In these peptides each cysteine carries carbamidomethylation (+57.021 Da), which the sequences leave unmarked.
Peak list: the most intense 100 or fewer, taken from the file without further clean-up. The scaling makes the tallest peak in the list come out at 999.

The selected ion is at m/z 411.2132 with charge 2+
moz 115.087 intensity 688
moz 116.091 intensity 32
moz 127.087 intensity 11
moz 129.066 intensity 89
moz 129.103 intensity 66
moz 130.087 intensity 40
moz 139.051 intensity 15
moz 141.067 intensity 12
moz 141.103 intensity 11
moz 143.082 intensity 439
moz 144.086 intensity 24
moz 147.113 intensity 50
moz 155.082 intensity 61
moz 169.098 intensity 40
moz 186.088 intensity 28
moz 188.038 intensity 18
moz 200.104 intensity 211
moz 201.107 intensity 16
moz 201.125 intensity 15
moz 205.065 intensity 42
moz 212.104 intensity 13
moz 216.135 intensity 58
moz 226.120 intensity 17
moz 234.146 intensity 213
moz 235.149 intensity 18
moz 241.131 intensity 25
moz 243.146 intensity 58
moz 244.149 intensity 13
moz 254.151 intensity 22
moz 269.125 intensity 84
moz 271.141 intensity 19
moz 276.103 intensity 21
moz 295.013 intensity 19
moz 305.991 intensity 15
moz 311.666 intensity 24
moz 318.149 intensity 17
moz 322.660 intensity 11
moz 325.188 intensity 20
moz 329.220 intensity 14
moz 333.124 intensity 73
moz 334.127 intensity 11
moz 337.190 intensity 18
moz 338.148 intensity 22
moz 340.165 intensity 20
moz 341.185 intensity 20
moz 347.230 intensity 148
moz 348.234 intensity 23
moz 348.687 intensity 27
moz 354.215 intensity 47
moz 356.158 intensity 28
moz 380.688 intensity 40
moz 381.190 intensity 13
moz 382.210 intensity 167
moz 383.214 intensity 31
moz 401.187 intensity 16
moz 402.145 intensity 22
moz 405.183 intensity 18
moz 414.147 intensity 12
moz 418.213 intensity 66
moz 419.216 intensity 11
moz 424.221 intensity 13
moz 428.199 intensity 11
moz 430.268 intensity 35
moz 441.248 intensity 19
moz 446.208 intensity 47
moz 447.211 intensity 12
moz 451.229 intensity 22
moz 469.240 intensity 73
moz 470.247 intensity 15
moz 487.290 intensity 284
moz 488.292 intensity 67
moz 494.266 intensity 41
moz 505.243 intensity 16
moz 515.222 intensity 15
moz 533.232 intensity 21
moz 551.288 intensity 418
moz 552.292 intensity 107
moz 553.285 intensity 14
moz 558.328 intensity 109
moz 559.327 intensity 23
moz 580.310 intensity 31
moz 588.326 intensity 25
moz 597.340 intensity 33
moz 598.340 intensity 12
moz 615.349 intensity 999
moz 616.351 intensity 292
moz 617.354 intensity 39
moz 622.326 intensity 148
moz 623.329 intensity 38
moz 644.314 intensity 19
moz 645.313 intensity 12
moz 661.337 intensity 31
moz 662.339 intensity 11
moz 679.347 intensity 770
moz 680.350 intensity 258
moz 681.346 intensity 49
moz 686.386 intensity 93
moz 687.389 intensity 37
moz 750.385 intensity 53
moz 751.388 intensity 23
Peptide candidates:
* AAGAGM[Oxidation]ISK | 99%
Modifications: oxidation on M6
Error: +0.7 ppm
Explained intensity: 82%
Species: Homo sapiens
Measured neutral mass: 820.412 Da
Identified fragments:
a2 115.087
a2 isotope 116.091
internal AG 129.066
y1-H2O 129.103
y1-NH3 130.087
b2 143.082
b2 isotope 144.086
y1 147.113
internal GAG 186.088
b3 200.104
b3 isotope 201.107
internal IS 201.125
internal GM[Oxidation] 205.065
y2-H2O 216.135
y2 234.146
y2 isotope 235.149
a4 243.146
a4 isotope 244.149
b4 271.141
internal AGM[Oxidation] 276.103
y6++ 311.666
internal GM[Oxidation]I 318.149
y3-H2O 329.220
internal GAGM[Oxidation] 333.124
internal GAGM[Oxidation] isotope 334.127
y3 347.230
y3 isotope 348.234
internal GM[Oxidation]IS 405.183
y4-CH4SO 430.268
y5-CH4SO 487.290
y5-CH4SO isotope 488.292
y4 494.266
y5 551.288
y5 isotope 552.292
y6-CH4SO 558.328
y6-CH4SO isotope 559.327
y7-CH4SO 615.349
y7-CH4SO isotope 616.351
y7-CH4SO 2nd isotope 617.354
y6 622.326
y6 isotope 623.329
y7-H2O 661.337
y7-H2O isotope 662.339
y7 679.347
y7 isotope 680.350
y8-CH4SO 686.386
y8-CH4SO isotope 687.389
y8 750.385
y8 isotope 751.388

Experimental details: The sample derives from Homo sapiens. Proteins were subjected to digestion with trypsin. Fragment ions were generated by HCD.